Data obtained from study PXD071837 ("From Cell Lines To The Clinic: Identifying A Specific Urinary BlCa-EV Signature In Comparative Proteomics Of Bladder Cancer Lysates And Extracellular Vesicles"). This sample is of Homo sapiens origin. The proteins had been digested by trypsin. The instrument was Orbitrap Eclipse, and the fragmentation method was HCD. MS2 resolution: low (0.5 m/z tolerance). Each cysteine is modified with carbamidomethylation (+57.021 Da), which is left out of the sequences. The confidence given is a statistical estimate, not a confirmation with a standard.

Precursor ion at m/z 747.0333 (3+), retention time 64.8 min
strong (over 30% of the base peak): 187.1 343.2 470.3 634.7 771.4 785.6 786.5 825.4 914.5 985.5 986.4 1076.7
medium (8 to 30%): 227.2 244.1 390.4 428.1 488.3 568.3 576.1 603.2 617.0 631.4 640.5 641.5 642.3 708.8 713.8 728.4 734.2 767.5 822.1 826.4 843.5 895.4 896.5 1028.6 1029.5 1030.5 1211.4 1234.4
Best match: TLTLHCVCPENEGSAQVPVK, probability 90%
PTMs: only the fixed ones
Molecular formula: C94H155N27O32S2
Calculated mass: 2238.0773 Da
Bonds covered: 8 of 19
Species: Homo sapiens
Annotation:
- y3, 343.2
- y6, 641.5
- y7, 728.4
- y8, 785.6
- y9, 914.5
- y10, 1028.6
- b7, 825.4
- b8, 985.5
- b10, 1211.4
- y8-H2O, 767.5
- a2, 187.1
- y8 isotope, 786.5
- b7 isotope, 826.4
- b8 isotope, 986.4